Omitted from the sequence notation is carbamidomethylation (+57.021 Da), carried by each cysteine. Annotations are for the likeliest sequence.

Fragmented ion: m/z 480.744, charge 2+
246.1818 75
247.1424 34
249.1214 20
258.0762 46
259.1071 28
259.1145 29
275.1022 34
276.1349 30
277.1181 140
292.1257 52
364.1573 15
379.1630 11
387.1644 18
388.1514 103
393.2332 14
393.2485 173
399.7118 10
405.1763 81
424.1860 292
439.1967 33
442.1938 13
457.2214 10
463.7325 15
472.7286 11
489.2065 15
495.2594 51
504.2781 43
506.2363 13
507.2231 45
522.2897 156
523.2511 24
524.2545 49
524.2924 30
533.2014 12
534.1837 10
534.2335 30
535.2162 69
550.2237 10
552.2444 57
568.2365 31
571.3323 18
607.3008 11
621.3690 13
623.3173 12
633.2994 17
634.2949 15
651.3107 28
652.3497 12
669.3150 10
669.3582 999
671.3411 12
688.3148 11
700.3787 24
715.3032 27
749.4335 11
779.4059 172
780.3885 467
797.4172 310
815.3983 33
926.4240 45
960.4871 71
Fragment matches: 246.1818 is y2 +VK; 393.2485 is y3 +F; 522.2897 is y4 +E; 669.3582 is y5 +F; 797.4172 is y6 +Q; 292.1257 is b2 +YQ; 439.1967 is b3 +F; 568.2365 is b4 +E; 715.3032 is b5 +F; 504.2781 is y4-H2O; 779.4059 is y6-H2O; 780.3885 is y6-NH3; 275.1022 is b2-NH3; 550.2237 is b4-H2O; 247.1424 is internal FV; 249.1214 is internal FE-CO; 259.1071 is internal FE-H2O; 276.1349 is internal QF; 277.1181 is internal FE; 387.1644 is internal QFE-H2O; 405.1763 is internal QFE; 424.1860 is internal FEF; 523.2511 is internal FEFV; 552.2444 is internal QFEF
Leading candidate: YQFEFVK, almost certain, 99%
Calculated monoisotopic mass: 959.4753 Da
Backbone bonds with an ion: 5 of 6
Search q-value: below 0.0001
Protein's organism: Akkermansia muciniphila
Measured neutral mass: 959.473 Da
Residues whose order the peaks leave open: V6-K7

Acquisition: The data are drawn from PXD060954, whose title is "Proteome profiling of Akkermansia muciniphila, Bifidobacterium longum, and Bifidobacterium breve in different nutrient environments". The sample material stems from Akkermansia muciniphila ATCC BAA-835. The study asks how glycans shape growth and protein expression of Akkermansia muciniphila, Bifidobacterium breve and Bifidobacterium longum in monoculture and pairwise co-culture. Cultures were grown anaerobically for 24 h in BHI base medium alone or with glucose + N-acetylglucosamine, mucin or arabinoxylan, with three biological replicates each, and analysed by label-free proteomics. Sample conditions: strain: ATCC BAA-835; treatment: monoculture; medium: BHI base medium; material: cell pellet; time: 24 h. The protein sample was treated with trypsin for digestion. MS used: timsTOF Pro.